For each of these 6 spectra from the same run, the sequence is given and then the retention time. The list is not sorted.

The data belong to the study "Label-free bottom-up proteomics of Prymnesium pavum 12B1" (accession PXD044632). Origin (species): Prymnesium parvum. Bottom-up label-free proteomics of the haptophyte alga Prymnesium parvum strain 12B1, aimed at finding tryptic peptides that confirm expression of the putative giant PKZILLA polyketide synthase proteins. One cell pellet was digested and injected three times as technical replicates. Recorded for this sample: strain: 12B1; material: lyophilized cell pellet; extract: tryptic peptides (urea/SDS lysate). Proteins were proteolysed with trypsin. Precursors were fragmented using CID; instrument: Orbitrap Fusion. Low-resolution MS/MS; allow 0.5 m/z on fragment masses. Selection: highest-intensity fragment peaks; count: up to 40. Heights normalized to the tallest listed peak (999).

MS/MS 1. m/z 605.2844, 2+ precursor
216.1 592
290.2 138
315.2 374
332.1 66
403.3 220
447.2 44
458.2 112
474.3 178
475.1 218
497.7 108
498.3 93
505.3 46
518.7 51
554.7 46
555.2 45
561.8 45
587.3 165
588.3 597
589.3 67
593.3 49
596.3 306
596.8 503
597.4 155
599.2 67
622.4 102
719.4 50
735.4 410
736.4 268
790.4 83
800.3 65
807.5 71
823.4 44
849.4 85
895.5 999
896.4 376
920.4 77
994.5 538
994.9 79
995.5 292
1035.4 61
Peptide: TNVC[Carbamidomethyl]FNALDR
Chance of being right: 0.99
Matched peaks: 216.1 b2, 290.2 y2, 315.2 b3, 403.3 y3, 447.2 a4, 458.2 b4-17, 474.3 y4, 475.1 b4, 497.7 y8^2, 588.3 y5, 589.3 y5 isotope, 596.3 precursor-18^2, 622.4 b5, 719.4 b6-17, 735.4 y6, 736.4 b6, 790.4 b7-17, 807.5 b7, 895.5 y7, 896.4 y7 isotope, 920.4 b8, 994.5 y8, 1035.4 b9
tR = 65.4 min

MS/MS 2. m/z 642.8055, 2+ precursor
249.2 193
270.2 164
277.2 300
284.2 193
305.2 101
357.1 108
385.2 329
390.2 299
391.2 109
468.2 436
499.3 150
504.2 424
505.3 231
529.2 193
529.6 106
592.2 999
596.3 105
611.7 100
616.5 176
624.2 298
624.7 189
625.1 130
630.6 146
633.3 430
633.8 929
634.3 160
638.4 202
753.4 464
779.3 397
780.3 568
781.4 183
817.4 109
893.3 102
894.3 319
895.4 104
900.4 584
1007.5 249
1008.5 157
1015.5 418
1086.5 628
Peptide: TPADFDAVYGTK
Chance of being right: 0.99
Matched peaks: 270.2 b3, 305.2 y3, 385.2 b4, 468.2 y4, 499.3 y9-18^2, 504.2 a5, 592.2 y11^2, 633.8 precursor-18^2, 638.4 y6, 753.4 y7, 817.4 b8, 900.4 y8, 1015.5 y9, 1086.5 y10
tR = 65.5 min

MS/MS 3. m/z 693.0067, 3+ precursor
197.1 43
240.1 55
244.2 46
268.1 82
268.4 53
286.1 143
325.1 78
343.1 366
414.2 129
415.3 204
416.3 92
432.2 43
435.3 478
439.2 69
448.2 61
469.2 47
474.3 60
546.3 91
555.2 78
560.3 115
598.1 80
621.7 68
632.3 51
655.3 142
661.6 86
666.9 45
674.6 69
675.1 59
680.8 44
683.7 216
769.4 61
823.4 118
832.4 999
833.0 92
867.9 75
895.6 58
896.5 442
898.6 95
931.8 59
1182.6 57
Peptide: [Acetyl]-ATAGAPYAHATQPHTVAASGR
Chance of being right: 0.99
Matched peaks: 197.1 b2-18, 268.1 b3-18, 286.1 b3, 325.1 b4-18, 343.1 b4, 414.2 b5, 448.2 y9^2, 560.3 y6, 655.3 y20^3, 661.6 y7, 666.9 y13^2, 823.4 y16-18^2, 832.4 y16^2, 867.9 y17^2, 895.6 y9, 896.5 y18^2, 931.8 y19^2, 1182.6 b12
tR = 45.1 min

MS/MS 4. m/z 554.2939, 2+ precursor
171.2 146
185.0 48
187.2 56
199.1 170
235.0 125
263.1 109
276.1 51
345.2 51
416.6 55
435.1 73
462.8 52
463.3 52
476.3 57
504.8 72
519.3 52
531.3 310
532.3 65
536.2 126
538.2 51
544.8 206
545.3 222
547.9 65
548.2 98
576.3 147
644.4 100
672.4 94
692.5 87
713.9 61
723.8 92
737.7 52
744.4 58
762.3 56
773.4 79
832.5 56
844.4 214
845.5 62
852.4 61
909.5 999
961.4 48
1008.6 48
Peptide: VVGC[Carbamidomethyl]GFLVEK
Chance of being right: 0.99
Matched peaks: 171.2 a2, 199.1 b2, 276.1 y2, 504.8 y9^2, 545.3 precursor-18^2, 692.5 y6, 832.5 b8, 852.4 y7, 909.5 y8, 961.4 b9, 1008.6 y9
tR = 69.1 min

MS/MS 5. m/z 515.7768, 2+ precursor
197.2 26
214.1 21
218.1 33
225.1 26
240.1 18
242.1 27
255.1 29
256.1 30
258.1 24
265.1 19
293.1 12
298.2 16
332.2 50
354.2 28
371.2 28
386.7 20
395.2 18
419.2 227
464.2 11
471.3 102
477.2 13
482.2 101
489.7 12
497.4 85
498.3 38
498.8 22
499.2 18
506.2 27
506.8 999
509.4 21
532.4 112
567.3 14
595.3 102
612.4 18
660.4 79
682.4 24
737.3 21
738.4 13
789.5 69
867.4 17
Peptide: QLEQLSNAK
Chance of being right: 0.99
Matched peaks: 214.1 a2, 218.1 y2, 225.1 b2-17, 242.1 b2, 332.2 y3, 354.2 b3-17, 371.2 b3, 419.2 y4, 471.3 a4, 482.2 b4-17, 506.8 precursor-18^2, 532.4 y5, 595.3 b5-17, 660.4 y6, 682.4 b6-17, 789.5 y7
tR = 29.8 min

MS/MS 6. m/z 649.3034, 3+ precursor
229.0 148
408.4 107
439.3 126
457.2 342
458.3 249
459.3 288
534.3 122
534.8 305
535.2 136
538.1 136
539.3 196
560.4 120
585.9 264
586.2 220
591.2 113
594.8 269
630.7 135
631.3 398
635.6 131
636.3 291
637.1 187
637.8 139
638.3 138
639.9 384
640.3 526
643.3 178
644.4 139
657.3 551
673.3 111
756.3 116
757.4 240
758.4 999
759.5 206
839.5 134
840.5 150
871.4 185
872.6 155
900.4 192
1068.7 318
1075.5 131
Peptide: DKSQTITGDELTAM[Oxidation]YEK
Chance of being right: 0.99
Matched peaks: 439.3 y3, 459.3 b4, 538.1 b10^2, 560.4 b5, 585.9 b11-18^2, 586.2 y4, 594.8 b11^2, 636.3 b12-18^2, 643.3 precursor-18^3, 657.3 y5, 673.3 b6, 756.3 b7-18, 757.4 b7-17, 758.4 y6, 759.5 y6 isotope, 871.4 y7, 900.4 b16^2, 1075.5 b10
tR = 63.1 min